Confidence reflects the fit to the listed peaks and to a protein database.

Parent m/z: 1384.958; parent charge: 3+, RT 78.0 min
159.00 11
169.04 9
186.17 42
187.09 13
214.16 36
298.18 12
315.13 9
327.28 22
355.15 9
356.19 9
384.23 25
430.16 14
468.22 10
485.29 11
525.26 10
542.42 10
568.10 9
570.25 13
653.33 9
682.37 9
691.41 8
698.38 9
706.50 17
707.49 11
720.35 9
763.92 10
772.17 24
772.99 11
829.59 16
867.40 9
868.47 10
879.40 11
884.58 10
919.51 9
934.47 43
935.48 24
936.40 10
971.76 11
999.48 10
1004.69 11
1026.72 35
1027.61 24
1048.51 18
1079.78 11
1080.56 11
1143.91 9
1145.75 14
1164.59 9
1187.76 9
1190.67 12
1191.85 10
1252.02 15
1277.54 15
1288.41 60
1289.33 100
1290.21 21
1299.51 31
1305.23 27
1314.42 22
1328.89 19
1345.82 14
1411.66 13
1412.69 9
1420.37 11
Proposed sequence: NVLGWQDAN[+0.9840]STEFDPTTSHPVVVDMPEHNPGQMGGTMR [0.45] or NVLGWQDANSTEFDPTTSHPVVVDMPEHNPGQMGGTMR with an M+1 precursor [0.25] or NVLGWQ[+0.9840]DANSTEFDPTTSHPVVVDMPEHNPGQMGGTMR [0.15]
From protein: CTP synthase 1 (CTPS1, P17812); Residues: 412-449; Species: Homo sapiens; Neutral mass: 4151.852 Da
Peak identities (first sequence):
1288.41	y24^2
934.47	y9
186.17	a2
214.16	b2
1026.72	y19^2
1299.51	b12-NH3
384.23	b4
935.48	y9 M+1
327.28	b3
1048.51	y10
706.50	y13^2
1345.82	y25^2
570.25	b5
1411.66	y13
159.00	immonium W
1420.37	b26^2
999.48	b9
884.58	b8
1412.69	y13 M+1
867.40	b8-NH3
698.38	b6

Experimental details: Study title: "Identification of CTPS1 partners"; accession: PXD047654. The biological source of the sample is Homo sapiens. Sample conditions: strain: HEK293T; material: cells; extract: GFP-Trap immunoprecipitate, on-bead tryptic digest. The digest was prepared with trypsin. Peptides were fragmented with HCD and the spectra were recorded on Orbitrap Fusion. Fragment m/z values are accurate only to about 0.5.